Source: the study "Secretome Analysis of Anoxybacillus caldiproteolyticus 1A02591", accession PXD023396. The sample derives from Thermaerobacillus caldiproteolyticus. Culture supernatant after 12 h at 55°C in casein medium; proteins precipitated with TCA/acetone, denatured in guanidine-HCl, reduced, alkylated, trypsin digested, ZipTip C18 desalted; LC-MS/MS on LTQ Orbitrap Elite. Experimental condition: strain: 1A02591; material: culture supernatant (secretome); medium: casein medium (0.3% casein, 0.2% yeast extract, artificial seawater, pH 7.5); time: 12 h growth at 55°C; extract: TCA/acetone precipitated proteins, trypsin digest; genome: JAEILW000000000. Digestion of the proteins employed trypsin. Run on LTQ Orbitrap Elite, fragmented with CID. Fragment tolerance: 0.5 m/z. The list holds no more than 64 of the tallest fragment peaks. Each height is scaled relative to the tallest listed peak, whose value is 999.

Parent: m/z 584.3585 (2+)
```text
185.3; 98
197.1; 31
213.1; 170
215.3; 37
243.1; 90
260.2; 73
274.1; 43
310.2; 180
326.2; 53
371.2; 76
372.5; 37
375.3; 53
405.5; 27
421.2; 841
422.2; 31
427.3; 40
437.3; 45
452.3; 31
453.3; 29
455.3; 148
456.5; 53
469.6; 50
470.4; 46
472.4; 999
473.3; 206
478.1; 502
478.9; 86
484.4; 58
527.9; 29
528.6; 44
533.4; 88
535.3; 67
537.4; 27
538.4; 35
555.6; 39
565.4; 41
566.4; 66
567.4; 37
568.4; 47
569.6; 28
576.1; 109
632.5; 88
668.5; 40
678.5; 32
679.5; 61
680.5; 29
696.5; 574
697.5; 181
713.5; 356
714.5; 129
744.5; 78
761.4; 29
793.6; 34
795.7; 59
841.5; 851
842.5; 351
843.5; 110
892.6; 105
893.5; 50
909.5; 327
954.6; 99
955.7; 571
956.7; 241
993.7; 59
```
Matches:
- IVLEQIPTVR (prob. 0.99)
PTMs: none
Calculated monoisotopic mass: 1166.7023 Da
Share of listed intensity explained: 53%
Cleavages seen: 8 of 9
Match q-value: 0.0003
Protein match: Putative Zn-dependent peptidase (HNR31_000712, A0A7V9Z4K1)
Protein's organism: Thermaerobacillus caldiproteolyticus
Observed mass: 1166.702 Da
Matched peaks: y4+ = 472.4 | b6+ = 696.5 | y8+ = 955.7 | y6+ = 713.5 | y7+ = 842.5 | y8+ isotope = 956.7 | y4+ isotope = 473.3 | b6+ isotope = 697.5 | b2+ = 213.1 | b4+ = 455.3 | y6+ isotope = 714.5 | y7+ isotope = 843.5 | a2+ = 185.3 | b5-NH3+ = 566.4 | b6-NH3+ = 679.5 | b9+ = 993.7 | y3+ = 375.3 | b4+ isotope = 456.5 | b3+ = 326.2 | y5-NH3+ = 568.4 | b4-H2O+ = 437.3 | y2+ = 274.1 | b5-H2O+ = 565.4 | a6+ = 668.5 | a4+ = 427.3 | b7+ = 793.6 | b6-H2O+ = 678.5 | y9++ = 527.9 | b6-NH3+ isotope = 680.5